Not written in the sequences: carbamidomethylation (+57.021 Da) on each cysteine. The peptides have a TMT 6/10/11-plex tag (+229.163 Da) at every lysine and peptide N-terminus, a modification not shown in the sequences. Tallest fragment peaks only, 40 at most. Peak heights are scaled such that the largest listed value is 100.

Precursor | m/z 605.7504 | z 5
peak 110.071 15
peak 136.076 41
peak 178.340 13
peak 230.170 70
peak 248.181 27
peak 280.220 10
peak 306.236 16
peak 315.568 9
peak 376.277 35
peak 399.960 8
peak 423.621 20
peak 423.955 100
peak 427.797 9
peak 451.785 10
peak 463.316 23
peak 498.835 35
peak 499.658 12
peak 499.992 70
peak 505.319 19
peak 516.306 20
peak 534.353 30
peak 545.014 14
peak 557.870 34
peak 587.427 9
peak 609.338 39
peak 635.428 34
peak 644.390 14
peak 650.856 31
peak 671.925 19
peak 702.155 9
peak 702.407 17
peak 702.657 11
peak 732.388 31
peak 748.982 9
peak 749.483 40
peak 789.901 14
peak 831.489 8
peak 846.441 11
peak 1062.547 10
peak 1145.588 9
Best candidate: KKPLDIDYM(+15.99)GEEQLREK
P(correct): 99%
PTMs: oxidation on M9; Elemental formula: C123[13C]16H230N28[15N]4O39S; Calculated mass: 3023.7137 Da; Source protein: Isoform 2 of Troponin T, slow skeletal muscle (TNNT1, P13805-2); Residues: 179-195; Organism: Homo sapiens; Observed mass: 3023.716 Da
Labelled peaks: 136.076 imm Y; 230.170 cleaved tag; 315.568 b2³⁺; 376.277 y1; 423.955 b5³⁺; 451.785 y5²⁺; 499.992 b7³⁺; 505.319 y2; 516.306 y6²⁺; 587.427 b1; 609.338 y8²⁺; 635.428 b5²⁺; 644.390 y3-NH3; 749.483 b7²⁺

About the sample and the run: Origin (species): Homo sapiens. Sample details: material: lower extremity artery. For digestion, trypsin was used. Spectra were acquired by HCD fragmentation; the instrument was TripleTOF 5600.